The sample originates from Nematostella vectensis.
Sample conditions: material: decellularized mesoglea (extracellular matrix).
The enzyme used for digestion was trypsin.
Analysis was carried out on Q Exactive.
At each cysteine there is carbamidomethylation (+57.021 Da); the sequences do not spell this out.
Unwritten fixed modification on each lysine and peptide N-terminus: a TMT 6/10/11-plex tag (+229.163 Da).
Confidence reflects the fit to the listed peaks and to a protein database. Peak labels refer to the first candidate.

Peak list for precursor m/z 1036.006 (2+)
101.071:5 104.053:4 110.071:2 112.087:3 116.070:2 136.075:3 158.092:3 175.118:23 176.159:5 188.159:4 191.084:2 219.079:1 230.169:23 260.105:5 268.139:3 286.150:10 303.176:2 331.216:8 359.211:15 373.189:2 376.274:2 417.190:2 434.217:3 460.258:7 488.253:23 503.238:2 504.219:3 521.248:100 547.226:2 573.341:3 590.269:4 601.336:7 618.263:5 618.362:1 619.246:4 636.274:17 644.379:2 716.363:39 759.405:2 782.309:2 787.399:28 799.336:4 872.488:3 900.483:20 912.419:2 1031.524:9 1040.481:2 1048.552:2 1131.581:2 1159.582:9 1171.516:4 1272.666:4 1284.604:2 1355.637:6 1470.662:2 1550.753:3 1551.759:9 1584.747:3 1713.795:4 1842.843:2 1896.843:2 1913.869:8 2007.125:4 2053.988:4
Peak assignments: 175.118 y1 +R, 303.176 y2 +Q, 434.217 y3 +M, 521.248 y4 +S, 636.274 y5 +N[+0.9840], 799.336 y6 +Y, 912.419 y7 +I, 1040.481 y8 +Q, 1171.516 y9 +M, 1284.604 y10 +I, 1355.637 y11 +A, 1470.662 y12 +D, 359.211 b1 +E, 488.253 b2 +E, 601.336 b3 +L, 716.363 b4 +D, 787.399 b5 +A, 900.483 b6 +I, 1031.524 b7 +M, 1159.582 b8 +Q, 1272.666 b9 +I, 1550.753 b11 +YN[+0.9840], 158.092 y1-NH3, 286.150 y2-NH3, 417.190 y3-NH3, 503.238 y4-H2O, 504.219 y4-NH3, 618.263 y5-H2O, 619.246 y5-NH3, 782.309 y6-NH3, 331.216 a1, 460.258 a2, 573.341 a3, 759.405 a5, 872.488 a6, 1131.581 a8, 191.084 int SM-CO, 219.079 int SM, 260.105 int MQ, 373.189 int IMQ, 101.071 imm Q, 104.053 imm M, 112.087 imm R-NH3, 136.075 imm Y, 230.169 intact tag
Candidate sequences:
#1 EELDAIMQIYN[+0.9840]SMQR | 0.99
Formula: C85[13C]4H144N21[15N]O30S2
Share of listed intensity explained: 87%
Bond coverage: 14 of 14
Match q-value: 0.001
Protein's organism: Nematostella vectensis